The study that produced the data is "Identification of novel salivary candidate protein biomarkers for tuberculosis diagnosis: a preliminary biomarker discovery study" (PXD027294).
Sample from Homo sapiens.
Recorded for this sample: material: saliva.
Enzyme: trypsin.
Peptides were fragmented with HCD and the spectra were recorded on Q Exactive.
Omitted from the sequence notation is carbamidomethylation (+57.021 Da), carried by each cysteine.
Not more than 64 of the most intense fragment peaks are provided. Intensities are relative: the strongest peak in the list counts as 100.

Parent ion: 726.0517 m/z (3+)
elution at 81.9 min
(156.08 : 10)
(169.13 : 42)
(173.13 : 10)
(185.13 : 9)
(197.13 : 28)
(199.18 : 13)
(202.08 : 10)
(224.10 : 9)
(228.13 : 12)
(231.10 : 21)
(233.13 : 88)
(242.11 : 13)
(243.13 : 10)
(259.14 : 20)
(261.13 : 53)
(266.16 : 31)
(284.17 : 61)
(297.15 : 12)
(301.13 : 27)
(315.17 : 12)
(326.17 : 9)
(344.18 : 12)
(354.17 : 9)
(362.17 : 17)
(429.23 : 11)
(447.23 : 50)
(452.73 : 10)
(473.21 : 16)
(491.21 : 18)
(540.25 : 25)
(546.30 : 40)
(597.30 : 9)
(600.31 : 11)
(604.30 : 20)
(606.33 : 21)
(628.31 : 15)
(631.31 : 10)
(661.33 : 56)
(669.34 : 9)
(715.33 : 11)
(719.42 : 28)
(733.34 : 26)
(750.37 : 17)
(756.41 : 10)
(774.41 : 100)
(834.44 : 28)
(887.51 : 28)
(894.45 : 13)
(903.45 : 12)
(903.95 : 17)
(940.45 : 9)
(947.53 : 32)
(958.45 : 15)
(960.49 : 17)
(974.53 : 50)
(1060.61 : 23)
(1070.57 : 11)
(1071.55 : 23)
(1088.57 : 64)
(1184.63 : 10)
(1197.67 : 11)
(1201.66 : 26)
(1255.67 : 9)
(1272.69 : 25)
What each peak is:
ion	m/z
int AL	185.13
b(2)-CH4SO	197.13
int NS	202.08
int LN	228.13
int TE	231.10
a(2)	233.13
int EL	243.13
b(2)	261.13
y(2)-H2O	266.16
y(2)	284.17
int LNS-H2O	297.15
int YH	301.13
int LNS	315.17
int LTE-H2O	326.17
int LTE	344.18
b(3)	362.17
y(3)	447.23
b(7)²⁺	452.73
b(4)-H2O	473.21
b(4)	491.21
y(4)	546.30
b(5)	604.30
y(5)	661.33
b(6)-CH4SO	669.34
b(6)-H2O	715.33
b(6)	733.34
y(6)	774.41
b(8)-NH3	958.45
y(8)	974.53
b(9)-NH3	1071.55
b(9)	1088.57
y(10)-NH3	1184.63
y(10)	1201.66
y(11)-NH3	1255.67
y(11)	1272.69
Candidates:
  M(ox)LTELEK(carb)ALNSIIDVYHK, strong
Mods: oxidation on M1 and carbamylation on K7; Error: +4.0 ppm; Matched intensity: 67%; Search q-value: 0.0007; Order taken from the database: M1-L2, S11-I12, H17-K18